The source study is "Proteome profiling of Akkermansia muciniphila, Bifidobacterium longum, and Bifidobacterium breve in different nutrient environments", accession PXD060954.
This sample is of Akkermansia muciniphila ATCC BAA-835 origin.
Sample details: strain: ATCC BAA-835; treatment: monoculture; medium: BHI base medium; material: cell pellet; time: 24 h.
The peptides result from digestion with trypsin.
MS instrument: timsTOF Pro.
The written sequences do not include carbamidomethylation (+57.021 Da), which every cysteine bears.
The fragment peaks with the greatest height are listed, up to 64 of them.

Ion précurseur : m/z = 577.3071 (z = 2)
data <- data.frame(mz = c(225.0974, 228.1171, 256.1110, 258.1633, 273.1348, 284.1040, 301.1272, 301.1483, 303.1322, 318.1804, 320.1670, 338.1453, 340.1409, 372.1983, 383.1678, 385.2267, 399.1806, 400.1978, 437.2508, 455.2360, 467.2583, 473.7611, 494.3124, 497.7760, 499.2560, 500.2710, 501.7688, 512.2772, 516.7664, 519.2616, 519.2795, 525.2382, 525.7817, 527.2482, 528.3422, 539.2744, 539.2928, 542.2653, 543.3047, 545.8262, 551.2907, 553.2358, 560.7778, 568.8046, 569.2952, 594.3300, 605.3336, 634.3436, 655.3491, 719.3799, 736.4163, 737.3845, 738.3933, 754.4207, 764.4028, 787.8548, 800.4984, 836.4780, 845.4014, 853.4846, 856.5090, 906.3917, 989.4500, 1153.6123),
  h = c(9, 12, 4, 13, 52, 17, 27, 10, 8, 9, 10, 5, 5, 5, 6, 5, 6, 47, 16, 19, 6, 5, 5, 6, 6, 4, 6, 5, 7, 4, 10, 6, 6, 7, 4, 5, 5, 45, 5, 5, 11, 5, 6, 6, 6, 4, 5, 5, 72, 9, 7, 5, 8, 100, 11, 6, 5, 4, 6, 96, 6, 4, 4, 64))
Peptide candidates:
- NWVVLSHNGK - 99%
Cleavages seen: 6 of 9
Protein's organism: Akkermansia muciniphila
Explained peaks: 225.0974: int. SH | 273.1348: a2 | 284.1040: b2-NH3 | 301.1272: b2 | 301.1483: y3-NH3 | 318.1804: y3 | 372.1983: a3 | 383.1678: b3-NH3 | 400.1978: b3 | 437.2508: int. VLSH | 455.2360: y4 | 525.2382: y5-NH3 | 542.2653: y5 | 568.8046: prec-NH3^2+ | 594.3300: b5-H2O | 655.3491: y6 | 736.4163: y7-H2O | 737.3845: y7-NH3 | 754.4207: y7 | 853.4846: y8 | 1153.6123: prec